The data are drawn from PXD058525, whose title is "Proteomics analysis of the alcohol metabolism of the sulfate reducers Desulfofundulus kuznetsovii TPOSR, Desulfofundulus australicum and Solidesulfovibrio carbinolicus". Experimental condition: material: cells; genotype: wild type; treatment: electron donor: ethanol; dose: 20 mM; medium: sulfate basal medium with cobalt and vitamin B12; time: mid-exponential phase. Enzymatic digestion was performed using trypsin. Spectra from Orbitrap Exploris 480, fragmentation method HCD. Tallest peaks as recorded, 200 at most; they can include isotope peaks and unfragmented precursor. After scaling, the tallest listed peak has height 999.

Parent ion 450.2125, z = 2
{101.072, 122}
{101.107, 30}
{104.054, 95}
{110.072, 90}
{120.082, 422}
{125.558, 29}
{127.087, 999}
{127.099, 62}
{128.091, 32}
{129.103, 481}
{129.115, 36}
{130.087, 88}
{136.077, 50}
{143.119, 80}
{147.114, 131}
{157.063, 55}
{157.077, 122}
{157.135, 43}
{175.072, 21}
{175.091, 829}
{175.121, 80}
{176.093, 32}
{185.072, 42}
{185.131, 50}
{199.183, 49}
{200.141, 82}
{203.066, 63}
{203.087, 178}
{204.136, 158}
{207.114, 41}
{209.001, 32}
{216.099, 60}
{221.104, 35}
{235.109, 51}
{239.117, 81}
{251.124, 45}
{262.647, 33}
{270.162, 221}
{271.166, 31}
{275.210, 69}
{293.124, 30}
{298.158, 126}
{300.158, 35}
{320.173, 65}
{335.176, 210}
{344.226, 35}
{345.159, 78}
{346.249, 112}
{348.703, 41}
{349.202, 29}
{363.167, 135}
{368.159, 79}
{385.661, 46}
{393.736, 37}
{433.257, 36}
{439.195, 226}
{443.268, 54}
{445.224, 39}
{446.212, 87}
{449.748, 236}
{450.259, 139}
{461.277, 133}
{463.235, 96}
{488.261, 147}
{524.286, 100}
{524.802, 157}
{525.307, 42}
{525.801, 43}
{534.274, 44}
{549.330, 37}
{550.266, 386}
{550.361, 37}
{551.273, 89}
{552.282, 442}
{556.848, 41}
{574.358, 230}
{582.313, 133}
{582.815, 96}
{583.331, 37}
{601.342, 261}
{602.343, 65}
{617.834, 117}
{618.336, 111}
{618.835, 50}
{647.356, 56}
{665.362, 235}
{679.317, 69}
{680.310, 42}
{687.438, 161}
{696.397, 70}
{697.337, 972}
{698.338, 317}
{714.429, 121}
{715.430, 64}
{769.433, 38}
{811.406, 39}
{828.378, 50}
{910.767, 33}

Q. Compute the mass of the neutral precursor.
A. Computed: 898.410 Da. Method: (m/z − 1.00728) × 2.

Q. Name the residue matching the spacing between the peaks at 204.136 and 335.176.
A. The gap equals 131.040 and corresponds to methionine (M), which has a residue mass of 131.040.

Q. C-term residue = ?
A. Lysine (K)

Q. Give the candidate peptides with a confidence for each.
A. AMFSQMGK (99%)

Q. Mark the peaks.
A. 101.072: Q immonium | 101.107: K immonium | 104.054: M immonium | 120.082: F immonium | 129.103: y1-H2O+ | 130.087: y1-NH3+ | 147.114: y1+ | 175.091: a2+ | 176.093: a2+ isotope | 185.072: b2-H2O+ | 203.087: b2+ | 204.136: y2+ | 335.176: y3+ | 345.159: int(FSQ-H2O) | 363.167: int(FSQ) | 445.224: y4-H2O+ | 446.212: y4-NH3+ | 463.235: y4+ | 550.266: y5+ | 551.273: y5+ isotope | 679.317: y6-H2O+ | 680.310: y6-NH3+ | 697.337: y6+ | 698.338: y6+ isotope | 828.378: y7+

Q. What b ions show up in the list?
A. b2.

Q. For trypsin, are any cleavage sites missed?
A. There are none.

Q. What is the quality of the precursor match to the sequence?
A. From the calculated m/z, 450.2093, an error of +7.1 ppm follows.